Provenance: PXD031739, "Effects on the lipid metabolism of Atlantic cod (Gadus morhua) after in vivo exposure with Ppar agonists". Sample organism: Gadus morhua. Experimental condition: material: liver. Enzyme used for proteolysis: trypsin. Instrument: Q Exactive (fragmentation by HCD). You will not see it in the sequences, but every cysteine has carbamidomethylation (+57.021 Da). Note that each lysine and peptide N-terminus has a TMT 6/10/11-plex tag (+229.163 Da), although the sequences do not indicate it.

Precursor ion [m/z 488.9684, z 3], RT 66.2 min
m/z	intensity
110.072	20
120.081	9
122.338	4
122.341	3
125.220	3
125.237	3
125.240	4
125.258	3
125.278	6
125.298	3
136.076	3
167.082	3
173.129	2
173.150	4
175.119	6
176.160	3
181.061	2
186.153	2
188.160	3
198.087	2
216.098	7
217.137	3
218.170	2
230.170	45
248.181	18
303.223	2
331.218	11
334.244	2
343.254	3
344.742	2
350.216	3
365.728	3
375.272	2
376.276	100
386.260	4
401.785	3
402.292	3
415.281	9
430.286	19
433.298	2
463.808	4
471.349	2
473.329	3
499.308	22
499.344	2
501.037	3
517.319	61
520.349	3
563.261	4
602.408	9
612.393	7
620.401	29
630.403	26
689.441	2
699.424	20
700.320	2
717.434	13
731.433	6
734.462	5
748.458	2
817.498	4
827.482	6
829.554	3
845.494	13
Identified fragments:
376.276	y1
620.401	y3
748.458	y4
331.218	b1
430.286	b2
517.319	b3
630.403	b4
717.434	b5
845.494	b6
471.349	y2-18
731.433	y4-17
499.308	b3-18
612.393	b4-18
699.424	b5-18
827.482	b6-18
303.223	a1
402.292	a2
602.408	a4
689.441	a5
817.498	a6
198.087	int. SQ-18
216.098	int. SQ
230.170	cleaved tag
Putative peptide: TVSLSQMLK
Probability correct: 99%
Mods: only the fixed ones; Elemental formula: C59[13C]8H119N13[15N]2O18S; Monoisotopic mass: 1463.8787 Da; Error: +3.2 ppm; Bond coverage: 7 of 8; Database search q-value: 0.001; Organism: Gadus morhua; Neutral mass: 1463.883 Da; Residues whose order the peaks leave open: M7-L8